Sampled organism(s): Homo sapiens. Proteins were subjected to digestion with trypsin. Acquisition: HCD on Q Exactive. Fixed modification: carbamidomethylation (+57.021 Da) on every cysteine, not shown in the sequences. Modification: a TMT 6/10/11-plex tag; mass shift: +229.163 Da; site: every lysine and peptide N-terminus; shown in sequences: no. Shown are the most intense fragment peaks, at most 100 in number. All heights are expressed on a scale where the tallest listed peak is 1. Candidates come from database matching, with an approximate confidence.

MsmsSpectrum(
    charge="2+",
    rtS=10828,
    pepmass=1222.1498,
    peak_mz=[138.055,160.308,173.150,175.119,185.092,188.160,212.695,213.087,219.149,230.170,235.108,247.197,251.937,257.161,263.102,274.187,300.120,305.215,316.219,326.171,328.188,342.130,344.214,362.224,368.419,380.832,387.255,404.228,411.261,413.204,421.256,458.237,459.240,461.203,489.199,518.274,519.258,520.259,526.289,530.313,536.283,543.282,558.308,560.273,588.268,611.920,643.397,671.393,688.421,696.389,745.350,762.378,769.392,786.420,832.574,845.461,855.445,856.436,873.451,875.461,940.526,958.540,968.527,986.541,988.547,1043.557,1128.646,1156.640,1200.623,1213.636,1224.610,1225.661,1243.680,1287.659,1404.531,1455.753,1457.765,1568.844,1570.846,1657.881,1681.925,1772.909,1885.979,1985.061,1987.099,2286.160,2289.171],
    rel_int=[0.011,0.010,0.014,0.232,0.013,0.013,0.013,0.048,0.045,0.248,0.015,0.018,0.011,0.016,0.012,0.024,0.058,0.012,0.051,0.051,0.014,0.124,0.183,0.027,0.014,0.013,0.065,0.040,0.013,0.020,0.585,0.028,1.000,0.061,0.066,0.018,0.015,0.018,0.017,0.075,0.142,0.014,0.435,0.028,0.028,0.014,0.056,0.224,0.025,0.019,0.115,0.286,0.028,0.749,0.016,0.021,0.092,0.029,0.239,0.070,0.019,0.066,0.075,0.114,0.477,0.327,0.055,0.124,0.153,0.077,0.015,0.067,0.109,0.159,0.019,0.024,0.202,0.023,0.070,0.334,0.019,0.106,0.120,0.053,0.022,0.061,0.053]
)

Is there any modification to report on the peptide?
No modification to report.

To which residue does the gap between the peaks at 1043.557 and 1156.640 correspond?
Observed 113.083, residue mass 113.084, matched to leucine or isoleucine (L/I).

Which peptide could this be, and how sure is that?
NDVLDSLGISPDLLPEDFVR, probability 99%

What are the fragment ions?
y1 175.119 | int(SP) 185.092 | int(PD) 213.087 | whole tag 230.170 | int(DF-CO) 235.108 | y2-NH3 257.161 | int(DF) 263.102 | y2 274.187 | int(SPD) 300.120 | a1 316.219 | int(PDL) 326.171 | int(DVL) 328.188 | int(PED) 342.130 | b1 344.214 | y3-NH3 404.228 | int(ISPD) 413.204 | y3 421.256 | b2 459.240 | int(PEDF) 489.199 | y4-H2O 518.274 | y4-NH3 519.258 | a3 530.313 | y4 536.283 | b3 558.308 | int(PEDFV) 588.268 | a4 643.397 | b4 671.393 | y6-NH3 745.350 | y6 762.378 | b5-NH3 769.392 | b5 786.420 | a6 845.461 | b6-H2O 855.445 | b6 873.451 | y7 875.461 | a7 958.540 | b7-H2O 968.527 | b7 986.541 | y8 988.547 | b8 1043.557 | a9 1128.646 | b9 1156.640 | y10 1200.623 | precursor-NH3^2 1213.636 | b10-H2O 1225.661 | b10 1243.680 | y11 1287.659 | b12 1455.753 | y13 1457.765 | b13 1568.844 | y14 1570.846 | y15 1657.881 | b14 1681.925 | y16 1772.909 | y17 1885.979 | y18 1985.061

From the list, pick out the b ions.
b1, b2, b3, b4, b5, b6, b7, b8, b9, b10, b12, b13 and b14.

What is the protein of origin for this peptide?
SUMO-activating enzyme subunit 1 (SAE1, Q9UBE0), residues 274 to 293.